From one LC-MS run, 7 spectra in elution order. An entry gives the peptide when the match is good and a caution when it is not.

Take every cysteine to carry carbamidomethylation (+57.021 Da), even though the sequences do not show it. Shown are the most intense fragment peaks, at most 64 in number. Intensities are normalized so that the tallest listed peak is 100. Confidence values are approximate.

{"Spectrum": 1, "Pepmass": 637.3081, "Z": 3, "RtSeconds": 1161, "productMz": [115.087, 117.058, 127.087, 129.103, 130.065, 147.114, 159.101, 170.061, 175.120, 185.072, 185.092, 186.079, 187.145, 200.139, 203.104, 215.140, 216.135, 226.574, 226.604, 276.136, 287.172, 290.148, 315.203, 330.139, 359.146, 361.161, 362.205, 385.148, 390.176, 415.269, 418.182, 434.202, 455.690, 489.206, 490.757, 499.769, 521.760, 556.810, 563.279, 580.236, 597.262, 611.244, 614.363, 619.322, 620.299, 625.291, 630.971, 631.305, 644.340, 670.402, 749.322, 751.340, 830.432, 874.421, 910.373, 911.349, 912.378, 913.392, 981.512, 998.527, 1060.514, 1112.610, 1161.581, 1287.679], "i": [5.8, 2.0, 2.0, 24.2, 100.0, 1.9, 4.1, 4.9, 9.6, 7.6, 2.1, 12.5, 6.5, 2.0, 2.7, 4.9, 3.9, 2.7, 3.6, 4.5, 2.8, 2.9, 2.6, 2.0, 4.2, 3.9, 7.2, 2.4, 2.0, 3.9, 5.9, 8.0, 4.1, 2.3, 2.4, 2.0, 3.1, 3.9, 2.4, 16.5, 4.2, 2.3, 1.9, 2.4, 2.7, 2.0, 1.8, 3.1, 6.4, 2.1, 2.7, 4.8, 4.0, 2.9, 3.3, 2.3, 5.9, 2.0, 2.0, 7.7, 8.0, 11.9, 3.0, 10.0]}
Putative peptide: KASKPTGPSGSPW(+31.99)YGSDR (prob. 40%); or another sequence or form (prob. 60%)
Annotation: 175.120: y1, 200.139: b2, 287.172: b3, 290.148: y2, 415.269: b4, 434.202: y4, 490.757: b11-H2O++, 499.769: b11++, 580.236: y5-NH3, 597.262: y5, 631.305: precursor-H2O+++, 912.378: y7, 981.512: b11-NH3, 998.527: b11

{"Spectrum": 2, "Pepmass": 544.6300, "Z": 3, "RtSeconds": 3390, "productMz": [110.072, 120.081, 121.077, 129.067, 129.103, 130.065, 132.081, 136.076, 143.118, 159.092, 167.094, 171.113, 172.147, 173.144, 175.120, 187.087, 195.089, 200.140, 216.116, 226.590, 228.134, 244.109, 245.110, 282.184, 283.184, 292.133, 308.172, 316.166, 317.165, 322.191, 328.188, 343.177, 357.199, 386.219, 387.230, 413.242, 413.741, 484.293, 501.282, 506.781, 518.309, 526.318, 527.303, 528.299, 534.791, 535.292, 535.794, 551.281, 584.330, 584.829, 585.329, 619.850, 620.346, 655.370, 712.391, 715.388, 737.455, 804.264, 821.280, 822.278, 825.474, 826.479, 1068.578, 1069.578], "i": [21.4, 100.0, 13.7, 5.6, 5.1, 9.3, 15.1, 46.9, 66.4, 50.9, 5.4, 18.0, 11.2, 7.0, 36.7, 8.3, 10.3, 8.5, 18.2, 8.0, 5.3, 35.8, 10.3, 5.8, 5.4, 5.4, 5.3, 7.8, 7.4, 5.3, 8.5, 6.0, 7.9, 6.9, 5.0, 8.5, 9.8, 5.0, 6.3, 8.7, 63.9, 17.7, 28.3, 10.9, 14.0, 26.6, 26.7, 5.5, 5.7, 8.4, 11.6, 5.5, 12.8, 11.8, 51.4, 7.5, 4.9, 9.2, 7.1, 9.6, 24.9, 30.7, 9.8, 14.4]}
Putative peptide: unidentified

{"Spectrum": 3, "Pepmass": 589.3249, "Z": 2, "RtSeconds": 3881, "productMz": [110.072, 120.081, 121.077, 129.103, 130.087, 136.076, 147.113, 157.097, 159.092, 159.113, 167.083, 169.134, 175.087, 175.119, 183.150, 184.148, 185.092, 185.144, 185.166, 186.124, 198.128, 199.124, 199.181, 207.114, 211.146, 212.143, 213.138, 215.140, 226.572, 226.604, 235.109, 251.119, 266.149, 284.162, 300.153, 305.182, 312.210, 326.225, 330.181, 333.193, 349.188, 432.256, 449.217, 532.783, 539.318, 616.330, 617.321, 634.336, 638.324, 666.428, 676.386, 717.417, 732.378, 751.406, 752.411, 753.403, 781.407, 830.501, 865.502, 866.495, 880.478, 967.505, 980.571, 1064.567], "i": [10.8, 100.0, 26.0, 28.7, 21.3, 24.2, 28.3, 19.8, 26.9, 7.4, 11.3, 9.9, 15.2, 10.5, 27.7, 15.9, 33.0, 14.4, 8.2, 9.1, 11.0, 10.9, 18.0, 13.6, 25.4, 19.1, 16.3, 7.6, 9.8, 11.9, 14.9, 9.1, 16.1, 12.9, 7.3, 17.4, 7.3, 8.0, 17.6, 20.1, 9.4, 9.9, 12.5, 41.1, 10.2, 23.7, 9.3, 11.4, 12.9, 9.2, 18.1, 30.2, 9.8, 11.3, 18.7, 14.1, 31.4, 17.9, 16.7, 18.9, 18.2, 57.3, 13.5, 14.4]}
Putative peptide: IPSVFW(+15.99)VWK (prob. 70%); or IPSVFWVW(+15.99)K (prob. 5%); or another sequence or form (prob. 25%)
Same sequence; the site is what is uncertain.
Annotation under the best match: 120.081: imm(F), 129.103: y1-H2O, 130.087: y1-NH3, 147.113: y1, 159.092: imm(W), 183.150: a2, 211.146: b2, 266.149: internal PSV-H2O, 284.162: internal PSV, 333.193: y2, 432.256: y3, 449.217: internal VFW(+15.99), 532.783: y8++, 616.330: y4-H2O, 634.336: y4, 732.378: internal PSVFW(+15.99)V, 781.407: y5, 880.478: y6, 967.505: y7, 1064.567: y8

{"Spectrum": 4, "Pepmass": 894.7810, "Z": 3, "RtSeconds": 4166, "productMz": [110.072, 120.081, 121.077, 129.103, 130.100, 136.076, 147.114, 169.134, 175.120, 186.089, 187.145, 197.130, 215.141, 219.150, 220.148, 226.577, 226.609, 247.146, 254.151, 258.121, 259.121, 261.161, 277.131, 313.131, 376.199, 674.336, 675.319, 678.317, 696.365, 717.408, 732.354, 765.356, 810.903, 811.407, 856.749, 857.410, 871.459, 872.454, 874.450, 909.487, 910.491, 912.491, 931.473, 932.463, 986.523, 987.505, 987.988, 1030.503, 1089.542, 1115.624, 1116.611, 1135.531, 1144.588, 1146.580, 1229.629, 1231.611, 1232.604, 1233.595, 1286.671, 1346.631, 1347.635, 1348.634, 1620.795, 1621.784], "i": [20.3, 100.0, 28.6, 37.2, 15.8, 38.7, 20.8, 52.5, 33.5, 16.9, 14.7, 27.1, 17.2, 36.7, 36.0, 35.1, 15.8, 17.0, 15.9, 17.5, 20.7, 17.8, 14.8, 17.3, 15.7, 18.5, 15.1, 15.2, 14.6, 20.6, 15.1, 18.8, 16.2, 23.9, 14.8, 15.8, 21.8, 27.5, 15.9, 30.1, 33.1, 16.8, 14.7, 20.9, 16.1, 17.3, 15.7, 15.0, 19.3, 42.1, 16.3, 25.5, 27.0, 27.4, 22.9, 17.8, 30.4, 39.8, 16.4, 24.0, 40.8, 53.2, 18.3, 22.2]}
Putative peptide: EPRFAAM(+15.99)KNASAVTELNPTAAVETF isolated at M+1 (prob. 25%); or EPRFAAM(+15.99)KNASAVTELN(+0.98)PTAAVETF (prob. 20%); or EPRFAAM(+15.99)KN(+0.98)ASAVTELNPTAAVETF (prob. 15%); or another sequence or form (prob. 40%)
A deamidated peptide is hard to tell from a heavier isotope of the unmodified one.
Annotation under the best match: 120.081: imm(F), 1620.795: y16, 1621.784: y16 isotope

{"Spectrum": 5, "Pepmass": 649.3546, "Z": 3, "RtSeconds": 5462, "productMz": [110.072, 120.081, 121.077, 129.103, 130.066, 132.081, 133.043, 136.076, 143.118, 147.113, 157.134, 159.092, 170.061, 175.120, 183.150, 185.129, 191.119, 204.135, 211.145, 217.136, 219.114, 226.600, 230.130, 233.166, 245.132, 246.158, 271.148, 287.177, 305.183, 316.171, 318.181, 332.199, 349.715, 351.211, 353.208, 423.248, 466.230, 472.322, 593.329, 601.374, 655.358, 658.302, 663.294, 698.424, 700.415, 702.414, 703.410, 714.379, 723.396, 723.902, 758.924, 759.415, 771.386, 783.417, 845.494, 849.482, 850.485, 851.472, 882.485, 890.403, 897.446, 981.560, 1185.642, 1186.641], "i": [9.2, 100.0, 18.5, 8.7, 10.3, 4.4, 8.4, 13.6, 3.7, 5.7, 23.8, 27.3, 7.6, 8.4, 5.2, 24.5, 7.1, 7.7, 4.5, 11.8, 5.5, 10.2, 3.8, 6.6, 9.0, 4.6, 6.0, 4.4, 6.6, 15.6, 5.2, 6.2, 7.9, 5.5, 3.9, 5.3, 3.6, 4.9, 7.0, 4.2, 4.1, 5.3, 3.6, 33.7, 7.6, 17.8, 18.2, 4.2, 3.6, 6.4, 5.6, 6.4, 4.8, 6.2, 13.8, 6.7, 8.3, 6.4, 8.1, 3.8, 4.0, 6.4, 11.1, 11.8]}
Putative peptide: LAMLAFLGFVVQHNVTGK isolated at M+1 (prob. 75%); or another sequence or form (prob. 25%)
Annotation: 110.072: imm(H), 120.081: imm(F), 129.103: y1-H2O, 147.113: y1, 157.134: a2, 185.129: b2, 204.135: y2, 287.177: y3-H2O, 305.183: y3, 316.171: b3, 318.181: internal FLG, 332.199: internal LAF, 593.329: y11++, 655.358: y6, 723.396: y13++, 723.902: y13++ isotope, 758.924: y14++, 783.417: y7, 882.485: y8, 981.560: y9, 1185.642: y11, 1186.641: y11 isotope

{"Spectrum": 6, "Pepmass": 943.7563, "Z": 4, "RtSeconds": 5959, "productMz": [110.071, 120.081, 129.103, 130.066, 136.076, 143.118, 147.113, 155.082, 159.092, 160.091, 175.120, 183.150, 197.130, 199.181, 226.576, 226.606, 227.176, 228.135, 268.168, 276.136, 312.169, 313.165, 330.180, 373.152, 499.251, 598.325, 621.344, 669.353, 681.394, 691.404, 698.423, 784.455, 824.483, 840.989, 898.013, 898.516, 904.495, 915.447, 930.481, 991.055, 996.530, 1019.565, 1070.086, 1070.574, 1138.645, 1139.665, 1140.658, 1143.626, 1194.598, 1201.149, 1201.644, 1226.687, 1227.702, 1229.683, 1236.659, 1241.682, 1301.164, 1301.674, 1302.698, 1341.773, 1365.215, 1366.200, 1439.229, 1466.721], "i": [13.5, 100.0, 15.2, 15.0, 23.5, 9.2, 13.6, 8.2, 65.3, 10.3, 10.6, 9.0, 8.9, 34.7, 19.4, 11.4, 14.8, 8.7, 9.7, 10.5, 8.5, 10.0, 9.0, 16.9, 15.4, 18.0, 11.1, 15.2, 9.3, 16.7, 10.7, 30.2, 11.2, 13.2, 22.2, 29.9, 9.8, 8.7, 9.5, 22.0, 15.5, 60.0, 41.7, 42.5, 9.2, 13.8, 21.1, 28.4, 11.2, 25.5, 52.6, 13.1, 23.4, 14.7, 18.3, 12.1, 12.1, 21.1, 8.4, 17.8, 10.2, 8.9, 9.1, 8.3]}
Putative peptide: ILPTTAQVAFQEADFTGWNIWAAINNRPLLPFR isolated at M+1 (prob. 85%); or another sequence or form (prob. 15%)
Formula: C177H264N46O46
Annotation: 120.081: imm(F), 159.092: imm(W), 175.120: y1, 199.181: a2, 227.176: b2, 228.135: internal QV, 276.136: internal FQ, 499.251: internal PTTAQ, 598.325: internal PTTAQV, 691.404: y12++, 784.455: y13++, 824.483: b8, 840.989: y14++, 898.013: y15++, 898.516: y15++ isotope, 991.055: y16++, 1019.565: y17++, 1070.086: y18++, 1143.626: y19++, 1201.149: y20++, 1201.644: y20++ isotope, 1236.659: y21++, 1301.164: y22++, 1301.674: y22++ isotope, 1365.215: y23++

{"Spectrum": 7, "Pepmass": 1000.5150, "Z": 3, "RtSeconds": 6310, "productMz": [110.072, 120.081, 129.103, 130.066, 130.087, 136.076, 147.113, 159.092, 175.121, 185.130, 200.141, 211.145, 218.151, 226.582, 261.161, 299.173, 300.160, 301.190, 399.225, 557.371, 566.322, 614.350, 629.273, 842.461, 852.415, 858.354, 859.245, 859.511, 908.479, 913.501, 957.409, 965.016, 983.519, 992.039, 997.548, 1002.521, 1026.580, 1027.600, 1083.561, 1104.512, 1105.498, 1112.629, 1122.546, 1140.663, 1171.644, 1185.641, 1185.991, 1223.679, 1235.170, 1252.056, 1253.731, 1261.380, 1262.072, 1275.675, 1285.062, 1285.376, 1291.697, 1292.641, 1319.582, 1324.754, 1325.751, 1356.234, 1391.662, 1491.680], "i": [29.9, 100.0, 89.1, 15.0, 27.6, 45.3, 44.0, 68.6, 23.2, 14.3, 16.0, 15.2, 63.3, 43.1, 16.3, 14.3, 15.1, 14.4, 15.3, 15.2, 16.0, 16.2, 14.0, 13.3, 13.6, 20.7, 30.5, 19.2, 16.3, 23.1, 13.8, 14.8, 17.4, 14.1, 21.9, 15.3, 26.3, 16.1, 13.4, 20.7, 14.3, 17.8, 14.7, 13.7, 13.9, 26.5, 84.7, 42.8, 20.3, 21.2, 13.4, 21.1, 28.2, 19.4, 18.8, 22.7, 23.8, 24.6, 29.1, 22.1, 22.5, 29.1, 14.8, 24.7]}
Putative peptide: GKDTIVIDAILGGALATASQFVNN(+0.98)HYFY (prob. 55%); or GKDTIVIDAILGGALATASQFVN(+0.98)NHYFY (prob. 35%)
Same sequence; the site is what is uncertain.
Annotation under the best match: 110.072: imm(H), 120.081: imm(F), 136.076: imm(Y), 299.173: internal LGGA, 399.225: internal VIDA, 614.350: b6, 629.273: y4, 842.461: b8, 858.354: y6, 913.501: b9, 957.409: y7, 1026.580: b10, 1253.731: b13, 1319.582: y10, 1324.754: b14, 1325.751: b14 isotope, 1491.680: y12

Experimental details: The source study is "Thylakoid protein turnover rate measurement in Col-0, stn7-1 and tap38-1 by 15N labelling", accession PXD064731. Sample: Arabidopsis thaliana. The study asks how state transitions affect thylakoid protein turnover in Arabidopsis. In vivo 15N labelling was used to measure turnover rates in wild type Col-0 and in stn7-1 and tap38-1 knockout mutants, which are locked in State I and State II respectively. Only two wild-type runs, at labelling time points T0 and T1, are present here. Conditions of this sample: strain: Col-0; genotype: wild type; treatment: 15N metabolic labelling. Digestion protease: trypsin. Acquired on Orbitrap Exploris 240 with HCD.